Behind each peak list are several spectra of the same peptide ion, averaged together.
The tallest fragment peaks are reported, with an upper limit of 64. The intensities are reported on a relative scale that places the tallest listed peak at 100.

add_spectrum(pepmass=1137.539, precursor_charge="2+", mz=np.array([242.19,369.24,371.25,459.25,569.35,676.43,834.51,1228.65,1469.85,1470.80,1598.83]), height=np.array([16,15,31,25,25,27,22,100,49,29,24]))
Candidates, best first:
* STSLSEAEAGISC(+57.02)FASSLPGFR - low, 60%
Identified fragments: 371.25 (b4-H2O); 459.25 (y4-NH3 or b5-NH3); 676.43 (y6 or b7); 834.51 (y8); 1228.65 (y11); 1469.85 (y14); 1470.80 (y14 isotope); 1598.83 (y15)

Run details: Sampled organism(s): Zea mays. MS2 fragmentation method: HCD. Fragments were measured at unit resolution, so match them within 0.5 m/z.